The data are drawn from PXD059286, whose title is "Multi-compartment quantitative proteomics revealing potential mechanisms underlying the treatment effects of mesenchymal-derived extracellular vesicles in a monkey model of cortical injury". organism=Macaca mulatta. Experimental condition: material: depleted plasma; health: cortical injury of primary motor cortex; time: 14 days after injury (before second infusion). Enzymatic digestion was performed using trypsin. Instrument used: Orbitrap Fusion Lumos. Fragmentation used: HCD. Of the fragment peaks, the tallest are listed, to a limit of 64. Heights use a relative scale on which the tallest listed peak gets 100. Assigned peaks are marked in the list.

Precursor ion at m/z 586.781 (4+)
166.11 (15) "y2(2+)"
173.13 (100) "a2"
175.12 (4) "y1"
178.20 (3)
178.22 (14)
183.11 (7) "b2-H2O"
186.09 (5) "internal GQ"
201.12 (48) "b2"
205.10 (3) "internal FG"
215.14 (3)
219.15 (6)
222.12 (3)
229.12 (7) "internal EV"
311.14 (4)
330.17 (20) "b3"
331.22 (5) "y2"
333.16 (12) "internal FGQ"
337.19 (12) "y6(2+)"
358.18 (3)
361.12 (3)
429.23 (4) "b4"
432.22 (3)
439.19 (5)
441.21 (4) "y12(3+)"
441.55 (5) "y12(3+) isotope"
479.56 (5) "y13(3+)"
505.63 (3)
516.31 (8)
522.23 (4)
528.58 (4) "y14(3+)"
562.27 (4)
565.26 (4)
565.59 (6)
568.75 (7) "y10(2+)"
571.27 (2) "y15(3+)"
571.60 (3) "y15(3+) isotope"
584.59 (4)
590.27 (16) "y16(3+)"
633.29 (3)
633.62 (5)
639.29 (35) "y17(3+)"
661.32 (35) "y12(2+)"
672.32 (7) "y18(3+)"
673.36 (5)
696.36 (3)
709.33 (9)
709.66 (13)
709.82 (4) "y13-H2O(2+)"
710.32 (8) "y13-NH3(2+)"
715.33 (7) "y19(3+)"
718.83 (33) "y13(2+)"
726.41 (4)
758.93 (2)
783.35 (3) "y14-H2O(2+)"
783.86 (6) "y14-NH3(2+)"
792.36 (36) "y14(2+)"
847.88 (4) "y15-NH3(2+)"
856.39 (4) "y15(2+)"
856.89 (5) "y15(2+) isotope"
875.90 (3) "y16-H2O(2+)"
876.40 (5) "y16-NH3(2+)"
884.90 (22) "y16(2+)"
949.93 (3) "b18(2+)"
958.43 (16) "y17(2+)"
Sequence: SIEVFGQFN(deam)GKSC(cam)TDAVGDRR (prob. 0.99)
PTMs: deamidation on N9 and carbamidomethylation on C13
Formula: C98H154N30O35S
Calculated monoisotopic mass: 2343.0914 Da
Intensity explained: 81%
From protein: Complement component C9 (C9, F7GRY2)
Protein's organism: Macaca mulatta
Neutral mass: 2343.095 Da